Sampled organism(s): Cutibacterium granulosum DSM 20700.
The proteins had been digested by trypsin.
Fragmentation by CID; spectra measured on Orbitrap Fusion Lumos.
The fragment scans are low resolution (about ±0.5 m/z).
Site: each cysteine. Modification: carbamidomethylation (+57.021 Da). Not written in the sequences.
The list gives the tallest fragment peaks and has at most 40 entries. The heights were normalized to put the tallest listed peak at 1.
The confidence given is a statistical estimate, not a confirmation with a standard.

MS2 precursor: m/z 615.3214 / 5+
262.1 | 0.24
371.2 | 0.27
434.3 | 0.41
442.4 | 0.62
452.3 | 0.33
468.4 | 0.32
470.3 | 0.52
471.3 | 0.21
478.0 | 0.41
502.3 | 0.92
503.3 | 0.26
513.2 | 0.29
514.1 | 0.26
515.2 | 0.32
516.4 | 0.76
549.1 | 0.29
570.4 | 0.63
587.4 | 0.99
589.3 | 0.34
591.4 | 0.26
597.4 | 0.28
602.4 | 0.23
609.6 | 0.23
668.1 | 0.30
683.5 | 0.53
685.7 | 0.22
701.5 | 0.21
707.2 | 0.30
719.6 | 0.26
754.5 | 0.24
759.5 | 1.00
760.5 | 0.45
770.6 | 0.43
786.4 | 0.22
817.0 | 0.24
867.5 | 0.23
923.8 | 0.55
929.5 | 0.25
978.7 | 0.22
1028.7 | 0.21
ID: RPASLSAAEAAAMPLTSITAWEGLHDHLR 90%
Molecular formula: C134H214N40O41S | Monoisotopic mass: 3071.5611 Da | Explained intensity: 27%
Identified fragments:
442.4	b9++
923.8	y16++
683.5	y18+++ or b7
478.0	b10++
668.1	y11++
707.2	y19+++
513.2	b11++
549.1	b12++
719.6	b15++
929.5	b27+++
754.5	b8